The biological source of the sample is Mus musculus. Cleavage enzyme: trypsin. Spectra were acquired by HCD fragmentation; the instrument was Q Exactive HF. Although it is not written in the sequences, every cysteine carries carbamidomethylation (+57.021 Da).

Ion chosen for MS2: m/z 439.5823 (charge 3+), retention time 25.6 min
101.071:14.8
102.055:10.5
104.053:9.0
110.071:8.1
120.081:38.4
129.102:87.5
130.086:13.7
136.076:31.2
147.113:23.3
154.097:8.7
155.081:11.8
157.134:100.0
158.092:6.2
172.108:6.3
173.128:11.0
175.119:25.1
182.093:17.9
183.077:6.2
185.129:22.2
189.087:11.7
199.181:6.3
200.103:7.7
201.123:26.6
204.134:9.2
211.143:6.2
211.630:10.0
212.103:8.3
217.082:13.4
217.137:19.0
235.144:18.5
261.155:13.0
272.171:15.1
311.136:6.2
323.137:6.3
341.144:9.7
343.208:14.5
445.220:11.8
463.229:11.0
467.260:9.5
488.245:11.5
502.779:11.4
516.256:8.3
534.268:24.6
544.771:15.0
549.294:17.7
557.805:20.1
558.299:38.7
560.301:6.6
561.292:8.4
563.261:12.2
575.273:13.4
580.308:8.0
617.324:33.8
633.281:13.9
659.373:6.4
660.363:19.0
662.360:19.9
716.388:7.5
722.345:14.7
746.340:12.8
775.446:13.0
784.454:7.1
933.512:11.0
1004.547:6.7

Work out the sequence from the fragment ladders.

Given a precursor m/z of 439.5823 and a charge of 3+, the neutral mass equals 1315.725 Da.

y ions, from the C-terminus, starting at water plus a proton (19.018):
y1 147.113: +128.095 = K
y2 204.134: +57.021 = G
y3 261.155: +57.021 = G
y? 463.229: +202.074 = possibly A + M, or D + S (order not shown)
y? 534.268: +71.039 = A
y? 662.360: +128.092 = K
y? 775.446: +113.086 = L/I
y? 933.512: +158.066 = possibly A + S, or G + T (order not shown)
y? 1004.547: +71.035 = A
From the last y ion up to MH+: 312.19 = maybe R + R

Result: <312.19>A<158.066>LKA<202.074>GGK, incomplete where a mass is shown. L is written for L/I.

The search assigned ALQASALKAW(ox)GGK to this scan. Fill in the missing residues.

312.19: ALQ, 312.180 by calculation
158.066: SA, 158.069 by calculation
202.074: W(ox), 202.074 by calculation
The whole peptide comes to 1315.725 Da, against 1315.725 measured.

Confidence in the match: probable, 90%
Annotation: 101.071 = immonium Q; 129.102 = y1-H2O; 130.086 = y1-NH3; 147.113 = y1; 157.134 = a2; 185.129 = b2; 204.134 = y2; 261.155 = y3; 445.220 = y4-H2O; 463.229 = y4; 467.260 = y9²⁺; 502.779 = y10²⁺; 534.268 = y5; 557.805 = y11-H2O²⁺; 558.299 = y11-NH3²⁺; 662.360 = y6; 775.446 = y7; 933.512 = y9; 1004.547 = y10